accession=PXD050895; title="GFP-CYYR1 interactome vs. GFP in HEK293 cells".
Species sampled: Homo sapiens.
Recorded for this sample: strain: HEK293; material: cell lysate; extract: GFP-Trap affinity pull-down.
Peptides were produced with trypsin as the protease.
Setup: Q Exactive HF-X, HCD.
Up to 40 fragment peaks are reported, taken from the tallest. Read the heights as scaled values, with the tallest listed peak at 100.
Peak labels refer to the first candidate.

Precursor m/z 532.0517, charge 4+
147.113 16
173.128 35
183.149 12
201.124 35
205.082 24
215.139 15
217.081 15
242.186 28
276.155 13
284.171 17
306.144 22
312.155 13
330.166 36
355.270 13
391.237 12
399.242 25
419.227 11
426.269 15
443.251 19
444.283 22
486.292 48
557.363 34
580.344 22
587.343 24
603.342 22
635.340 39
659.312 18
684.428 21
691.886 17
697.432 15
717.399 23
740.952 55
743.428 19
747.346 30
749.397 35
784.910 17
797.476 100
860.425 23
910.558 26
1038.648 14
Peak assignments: 147.113 y1; 284.171 y2; 659.312 y5; 330.166 y5^2; 635.340 y10^2; 691.886 y11^2; 749.397 y12^2; 784.910 y13^2; 242.186 b2; 444.283 b4; 557.363 b5; 743.428 b7; 580.344 b10^2; 603.342 y10-64^2; 717.399 y12-64^2; 426.269 b4-18
Matches:
1. KLTTLADLFRPPIDLM(ox)HK | 99%
Modified residues: oxidation on M16; Theoretical neutral mass: 2124.1765 Da; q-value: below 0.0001; Taxon: Homo sapiens; Precursor neutral mass: 2124.178 Da; Residues whose order the peaks leave open: K1-L2, F9-R10, P11-I13, D14-M16